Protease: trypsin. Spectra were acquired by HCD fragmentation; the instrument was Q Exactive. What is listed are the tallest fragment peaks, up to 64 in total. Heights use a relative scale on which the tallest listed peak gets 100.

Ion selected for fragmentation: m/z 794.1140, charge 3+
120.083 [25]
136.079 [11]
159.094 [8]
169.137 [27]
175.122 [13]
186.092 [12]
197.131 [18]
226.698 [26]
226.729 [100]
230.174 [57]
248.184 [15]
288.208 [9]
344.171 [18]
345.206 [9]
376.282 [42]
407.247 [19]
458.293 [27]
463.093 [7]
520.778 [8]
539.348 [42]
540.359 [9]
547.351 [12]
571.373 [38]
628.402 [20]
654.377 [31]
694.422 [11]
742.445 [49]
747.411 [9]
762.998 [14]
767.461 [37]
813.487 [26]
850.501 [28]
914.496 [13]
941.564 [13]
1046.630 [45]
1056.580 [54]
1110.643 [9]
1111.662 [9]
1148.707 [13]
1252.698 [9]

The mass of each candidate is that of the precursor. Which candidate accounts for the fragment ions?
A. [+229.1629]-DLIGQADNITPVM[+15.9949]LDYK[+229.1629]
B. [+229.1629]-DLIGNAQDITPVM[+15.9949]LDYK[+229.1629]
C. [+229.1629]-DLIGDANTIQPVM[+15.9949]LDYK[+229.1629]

B, peptide [+229.1629]-DLIGNAQDITPVM[+15.9949]LDYK[+229.1629]. Ion types: b and y; matched: 11 for A, 13 for B and 10 for C.

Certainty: very high, 99%
Marked peaks: 136.079 Y immonium, 169.137 PV-CO internal, 186.092 NA internal, 197.131 PV internal, 230.174 cleaved tag, 344.171 PVM[+15.9949] internal, 345.206 b1, 376.282 y1, 458.293 b2, 539.348 y2, 540.359 y2 M+1, 571.373 b3, 628.402 b4, 654.377 y3, 742.445 b5, 767.461 y4, 813.487 b6, 850.501 y5-CH4SO, 914.496 y5, 941.564 b7, 1046.630 y7-CH4SO, 1056.580 b8, 1110.643 y7, 1111.662 y7 M+1, 1252.698 b10-H2O